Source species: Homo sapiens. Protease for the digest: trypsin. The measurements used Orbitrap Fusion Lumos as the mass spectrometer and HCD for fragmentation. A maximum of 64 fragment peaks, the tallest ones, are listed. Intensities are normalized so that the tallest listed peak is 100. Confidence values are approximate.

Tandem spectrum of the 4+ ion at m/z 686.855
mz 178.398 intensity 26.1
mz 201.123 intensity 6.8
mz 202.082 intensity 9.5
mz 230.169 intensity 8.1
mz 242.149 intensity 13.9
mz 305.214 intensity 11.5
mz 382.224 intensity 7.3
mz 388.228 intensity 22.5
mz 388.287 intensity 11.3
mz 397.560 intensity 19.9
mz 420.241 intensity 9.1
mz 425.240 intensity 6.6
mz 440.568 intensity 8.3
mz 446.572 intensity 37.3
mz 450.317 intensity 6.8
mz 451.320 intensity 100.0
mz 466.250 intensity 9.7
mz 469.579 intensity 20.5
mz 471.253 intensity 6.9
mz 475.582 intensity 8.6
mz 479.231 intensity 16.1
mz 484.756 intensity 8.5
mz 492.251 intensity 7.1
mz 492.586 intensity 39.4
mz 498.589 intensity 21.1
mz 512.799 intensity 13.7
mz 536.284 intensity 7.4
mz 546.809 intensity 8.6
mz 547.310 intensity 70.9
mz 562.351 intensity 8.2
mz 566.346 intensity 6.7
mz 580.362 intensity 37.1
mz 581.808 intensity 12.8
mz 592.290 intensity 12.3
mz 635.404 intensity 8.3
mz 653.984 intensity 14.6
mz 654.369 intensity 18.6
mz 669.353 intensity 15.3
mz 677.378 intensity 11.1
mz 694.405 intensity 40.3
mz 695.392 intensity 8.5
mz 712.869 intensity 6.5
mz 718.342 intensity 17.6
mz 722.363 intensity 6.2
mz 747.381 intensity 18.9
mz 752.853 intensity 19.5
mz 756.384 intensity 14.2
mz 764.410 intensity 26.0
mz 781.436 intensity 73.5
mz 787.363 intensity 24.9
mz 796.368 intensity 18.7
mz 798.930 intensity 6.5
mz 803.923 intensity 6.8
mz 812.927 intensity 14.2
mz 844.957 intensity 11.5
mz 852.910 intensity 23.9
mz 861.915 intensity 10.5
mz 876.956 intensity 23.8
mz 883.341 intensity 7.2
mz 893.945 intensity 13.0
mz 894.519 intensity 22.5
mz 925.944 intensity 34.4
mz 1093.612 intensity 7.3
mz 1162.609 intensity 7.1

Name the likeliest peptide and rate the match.
(tmtpro)-DGDK(tmtpro)S(ph)PM(ox)SSLQISNEK(tmtpro), 99%

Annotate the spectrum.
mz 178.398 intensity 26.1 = unassigned
mz 201.123 intensity 6.8 = SL internal
mz 202.082 intensity 9.5 = SN internal
mz 230.169 intensity 8.1 = unassigned
mz 242.149 intensity 13.9 = LQ internal
mz 305.214 intensity 11.5 = tag ion
mz 382.224 intensity 7.3 = unassigned
mz 388.228 intensity 22.5 = unassigned
mz 388.287 intensity 11.3 = unassigned
mz 397.560 intensity 19.9 = unassigned
mz 420.241 intensity 9.1 = b1
mz 425.240 intensity 6.6 = unassigned
mz 440.568 intensity 8.3 = unassigned
mz 446.572 intensity 37.3 = unassigned
mz 450.317 intensity 6.8 = unassigned
mz 451.320 intensity 100.0 = y1
mz 466.250 intensity 9.7 = unassigned
mz 469.579 intensity 20.5 = unassigned
mz 471.253 intensity 6.9 = unassigned
mz 475.582 intensity 8.6 = unassigned
mz 479.231 intensity 16.1 = unassigned
mz 484.756 intensity 8.5 = unassigned
mz 492.251 intensity 7.1 = unassigned
mz 492.586 intensity 39.4 = unassigned
mz 498.589 intensity 21.1 = unassigned
mz 512.799 intensity 13.7 = b4++
mz 536.284 intensity 7.4 = unassigned
mz 546.809 intensity 8.6 = unassigned
mz 547.310 intensity 70.9 = b5-H3PO4++
mz 562.351 intensity 8.2 = y2-H2O
mz 566.346 intensity 6.7 = unassigned
mz 580.362 intensity 37.1 = y2
mz 581.808 intensity 12.8 = unassigned
mz 592.290 intensity 12.3 = b3
mz 635.404 intensity 8.3 = unassigned
mz 653.984 intensity 14.6 = unassigned
mz 654.369 intensity 18.6 = unassigned
mz 669.353 intensity 15.3 = b7-H3PO4++
mz 677.378 intensity 11.1 = y3-NH3
mz 694.405 intensity 40.3 = y3
mz 695.392 intensity 8.5 = unassigned
mz 712.869 intensity 6.5 = b8-H3PO4++
mz 718.342 intensity 17.6 = b7++
mz 722.363 intensity 6.2 = unassigned
mz 747.381 intensity 18.9 = unassigned
mz 752.853 intensity 19.5 = b8-H2O++
mz 756.384 intensity 14.2 = b9-H3PO4++
mz 764.410 intensity 26.0 = y4-NH3
mz 781.436 intensity 73.5 = y4
mz 787.363 intensity 24.9 = unassigned
mz 796.368 intensity 18.7 = b9-H2O++
mz 798.930 intensity 6.5 = unassigned
mz 803.923 intensity 6.8 = unassigned
mz 812.927 intensity 14.2 = b10-H3PO4++
mz 844.957 intensity 11.5 = unassigned
mz 852.910 intensity 23.9 = b10-H2O++
mz 861.915 intensity 10.5 = b10++
mz 876.956 intensity 23.8 = b11-H3PO4++
mz 883.341 intensity 7.2 = unassigned
mz 893.945 intensity 13.0 = unassigned
mz 894.519 intensity 22.5 = y5
mz 925.944 intensity 34.4 = b11++
mz 1093.612 intensity 7.3 = b5-H3PO4
mz 1162.609 intensity 7.1 = unassigned

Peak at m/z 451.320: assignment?
The annotation at m/z 451.320 is y1, which stands for the last residue (K), charge 1+.

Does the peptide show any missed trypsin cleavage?
1 skipped, after K4.

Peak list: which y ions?
y1, y2, y3, y4 and y5.

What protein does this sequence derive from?
Death domain-associated protein 6 (DAXX, Q9UER7), residues 491 to 506.